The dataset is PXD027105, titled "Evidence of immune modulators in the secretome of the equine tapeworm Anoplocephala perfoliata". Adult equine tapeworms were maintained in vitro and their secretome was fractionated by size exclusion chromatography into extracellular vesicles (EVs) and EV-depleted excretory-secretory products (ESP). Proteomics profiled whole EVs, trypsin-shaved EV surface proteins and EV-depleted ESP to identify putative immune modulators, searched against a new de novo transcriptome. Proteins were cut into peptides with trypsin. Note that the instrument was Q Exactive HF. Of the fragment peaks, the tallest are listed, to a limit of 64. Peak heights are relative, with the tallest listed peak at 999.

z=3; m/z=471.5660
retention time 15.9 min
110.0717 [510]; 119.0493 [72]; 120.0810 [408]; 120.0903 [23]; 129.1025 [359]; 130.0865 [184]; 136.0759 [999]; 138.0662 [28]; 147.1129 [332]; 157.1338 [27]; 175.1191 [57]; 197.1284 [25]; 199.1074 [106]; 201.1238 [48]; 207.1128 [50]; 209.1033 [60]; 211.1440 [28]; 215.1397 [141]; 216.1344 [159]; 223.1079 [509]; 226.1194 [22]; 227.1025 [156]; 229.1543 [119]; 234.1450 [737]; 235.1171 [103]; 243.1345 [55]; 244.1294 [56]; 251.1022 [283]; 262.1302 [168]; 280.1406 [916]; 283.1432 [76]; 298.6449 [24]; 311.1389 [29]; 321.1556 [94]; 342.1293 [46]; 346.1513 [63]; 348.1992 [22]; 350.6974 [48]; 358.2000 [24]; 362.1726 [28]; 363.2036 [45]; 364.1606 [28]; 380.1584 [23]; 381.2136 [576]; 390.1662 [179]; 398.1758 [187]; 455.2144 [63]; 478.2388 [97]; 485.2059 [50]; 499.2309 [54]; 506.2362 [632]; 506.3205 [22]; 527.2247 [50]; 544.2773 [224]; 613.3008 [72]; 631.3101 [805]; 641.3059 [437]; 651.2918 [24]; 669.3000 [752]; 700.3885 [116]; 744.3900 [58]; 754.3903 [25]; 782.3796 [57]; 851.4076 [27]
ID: AAHPEYISYFSK
Reliability: 99%
Alternatives: n/a
Chemical formula: C67H93N15O19
Precursor error: -0.7 ppm
Explained intensity: 88%
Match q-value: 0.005
Order not shown by the fragments: A1-H3, P4-E5
Marked peaks: 136.0759 = immonium Y, 280.1406 = b3+, 631.3101 = y5+, 669.3000 = b6+, 234.1450 = y2+, 506.2362 = b5+, 381.2136 = y3+, 110.0717 = immonium H, 223.1079 = internal SY-CO, 641.3059 = a6+, 120.0810 = immonium F, 129.1025 = y1-H2O+, 147.1129 = y1+, 251.1022 = internal SY, 544.2773 = y4+, 130.0865 = y1-NH3+, 390.1662 = internal PEY, 262.1302 = b3-H2O+, 216.1344 = y2-H2O+, 227.1025 = internal PE, 199.1074 = internal PE-CO, 235.1171 = internal HP, 478.2388 = a5+, 283.1432 = internal YF-CO, 613.3008 = y5-H2O+, 346.1513 = internal HPE-H2O, 209.1033 = internal AH, 744.3900 = y6+, 782.3796 = b7+, 485.2059 = internal SYFS, 527.2247 = internal HPEY, 201.1238 = internal IS, 363.2036 = y3-H2O+, 311.1389 = internal YF, 364.1606 = internal HPE, 851.4076 = b8-H2O+, 754.3903 = a7+, 651.2918 = b6-H2O+